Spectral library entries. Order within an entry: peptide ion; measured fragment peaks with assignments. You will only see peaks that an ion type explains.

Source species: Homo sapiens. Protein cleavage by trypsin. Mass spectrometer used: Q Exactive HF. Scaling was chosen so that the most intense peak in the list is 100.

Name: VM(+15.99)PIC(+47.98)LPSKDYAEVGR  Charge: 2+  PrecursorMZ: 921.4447
-----
    [136.076, 6] (imm(Y))
    [175.120, 6] (y1)
    [183.149, 14] (int(PI-CO))
    [201.124, 5] (int(EV-CO))
    [211.144, 5] (int(PI))
    [229.119, 3] (int(EV))
    [232.141, 9] (y2)
    [247.111, 17] (b2)
    [280.166, 5] (b3-CH4SO)
    [313.187, 3] (int(PSK))
    [331.208, 6] (y3)
    [358.178, 4] (int(M(+15.99)PI))
    [362.138, 20] (int(PIC(+47.98)))
    [393.250, 13] (b4-CH4SO)
    [457.249, 20] (b4)
    [460.250, 3] (y4)
    [475.221, 9] (int(PIC(+47.98)L))
    [531.288, 3] (y5)
    [561.281, 6] (y10^2+)
    [608.243, 4] (b5)
    [694.345, 10] (y6)
    [791.368, 3] (y7-H2O)
    [798.386, 8] (y14^2+)
    [809.376, 5] (y7)
    [1121.556, 100] (y10)
    [1234.627, 6] (y11)
    [1385.638, 6] (y12)
-----
Assignment confidence: 0.90